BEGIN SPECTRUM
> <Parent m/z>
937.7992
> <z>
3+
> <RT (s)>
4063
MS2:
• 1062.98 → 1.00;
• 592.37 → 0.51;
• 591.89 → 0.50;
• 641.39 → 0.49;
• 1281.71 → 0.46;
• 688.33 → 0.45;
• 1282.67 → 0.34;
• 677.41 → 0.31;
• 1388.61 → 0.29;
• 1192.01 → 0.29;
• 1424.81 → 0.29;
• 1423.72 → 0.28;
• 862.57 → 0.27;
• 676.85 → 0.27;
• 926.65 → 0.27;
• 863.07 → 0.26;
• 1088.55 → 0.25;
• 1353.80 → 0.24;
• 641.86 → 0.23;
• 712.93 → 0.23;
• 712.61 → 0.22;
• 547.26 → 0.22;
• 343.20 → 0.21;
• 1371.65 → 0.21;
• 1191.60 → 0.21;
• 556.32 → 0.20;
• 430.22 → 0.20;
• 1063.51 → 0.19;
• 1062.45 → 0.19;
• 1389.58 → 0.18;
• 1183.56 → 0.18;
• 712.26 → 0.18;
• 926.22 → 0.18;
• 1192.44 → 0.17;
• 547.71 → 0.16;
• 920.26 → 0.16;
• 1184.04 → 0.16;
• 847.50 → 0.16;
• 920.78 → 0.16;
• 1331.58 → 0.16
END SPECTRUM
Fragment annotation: y(3) +PAR 343.20, y(4) +S 430.22, y(7) +GNS 688.33, y(11) 1088.55, y(13) +NE 1331.58, y(14) +G 1388.61, b(6) 847.50, b(8)^2+ +TY 556.32, b(9)^2+ +A 591.89, b(10) +V 1281.71, b(10)^2+ 641.39, b(11)^2+ +A 676.85, b(12) +A 1423.72, b(12)^2+ 712.61, b(15)^2+ +GNE 862.57, b(19)^2+ 1062.98, b(22)^2+ +GNS 1192.01, b(10) 13C 1282.67, y(14) 13C 1389.58, b(12) 13C 1424.81
Ranking:
1. (tmtpro)-SIADGVTYAVAAGNENTNAGNSSPAR (confidence 90%)
Calculated mass: 2810.3756 Da | Mass error: +0.1 ppm | Backbone bonds with an ion: 11 of 25 | Species: Streptomyces formicae | Observed mass: 2810.376 Da | Order taken from the database: S1-V6, T7-Y8, N14-E15, N16-A19, G20-S22, P24-R26

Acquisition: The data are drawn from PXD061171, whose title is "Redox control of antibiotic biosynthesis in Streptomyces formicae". Source organism: Streptomyces formicae. Recorded for this sample: material: whole-cell biomass; medium: SFM agar; time: 5 days growth. The digest was prepared with trypsin. Precursors were fragmented using CID; instrument: Orbitrap Eclipse. Fragments were measured at unit resolution, so match them within 0.5 m/z.